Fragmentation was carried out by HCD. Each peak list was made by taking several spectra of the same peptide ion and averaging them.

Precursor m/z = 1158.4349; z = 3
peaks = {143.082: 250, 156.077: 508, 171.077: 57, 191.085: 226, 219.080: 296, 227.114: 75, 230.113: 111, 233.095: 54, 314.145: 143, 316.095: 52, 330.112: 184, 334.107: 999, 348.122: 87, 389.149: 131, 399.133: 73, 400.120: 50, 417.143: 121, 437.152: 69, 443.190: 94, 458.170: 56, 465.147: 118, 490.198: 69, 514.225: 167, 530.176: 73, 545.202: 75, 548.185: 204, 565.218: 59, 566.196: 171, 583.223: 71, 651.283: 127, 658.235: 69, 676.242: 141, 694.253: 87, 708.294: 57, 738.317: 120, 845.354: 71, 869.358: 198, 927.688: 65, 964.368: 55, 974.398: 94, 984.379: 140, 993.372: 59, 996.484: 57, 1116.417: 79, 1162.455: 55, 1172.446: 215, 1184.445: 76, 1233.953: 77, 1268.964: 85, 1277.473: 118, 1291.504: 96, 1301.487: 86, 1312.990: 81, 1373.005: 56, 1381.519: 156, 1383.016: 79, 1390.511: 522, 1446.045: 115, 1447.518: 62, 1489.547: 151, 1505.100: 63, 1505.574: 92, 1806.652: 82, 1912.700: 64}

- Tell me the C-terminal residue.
  H, that is, histidine.

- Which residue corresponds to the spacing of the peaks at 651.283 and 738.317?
  The residue mass of serine (S) is 87.032, which matches the gap of 87.034.

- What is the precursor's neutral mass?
  3472.283 Da, where the mass equals 3 times (m/z − 1.00728).

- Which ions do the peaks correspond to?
  156.08: y1 +H; 227.11: y2 +A; 314.15: y3 +S; 443.19: y4 +E; 514.23: y5 +A; 651.28: y6 +H; 738.32: y7 +S; 869.36: y8 +M; 984.38: y9 +D; 1172.45: y11 +GM; 1301.49: y12 +E; 1489.55: y14 +GM; 1806.65: y17 +GME; 1184.45: y22^2; 1277.47: y24^2 +GE; 219.08: b2 +SM; 334.11: b3 +D; 465.15: b4 +M; 566.20: b5 +T; 694.25: b6 +Q; 1381.52: y26-H2O^2; 1446.05: y27-NH3^2; 316.10: b3-H2O; 548.19: b5-H2O; 676.24: b6-H2O; 191.09: a2; 437.15: a4; 230.11: TQ internal; 233.10: MT internal; 330.11: DMT-H2O internal; 348.12: DMT internal

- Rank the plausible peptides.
  SMDMTQPEGEHSAHEGMEGMEGMDMSHAESAH
Confidence in the match: 99%

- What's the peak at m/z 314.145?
  The m/z 314.145 peak is y3, meaning the last 3 residues (SAH), charge 1+.

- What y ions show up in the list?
  y1, y2, y3, y4, y5, y6, y7, y8, y9, y11, y12, y14, y17, y22 and y24.

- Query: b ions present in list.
  b2, b3, b4, b5 and b6.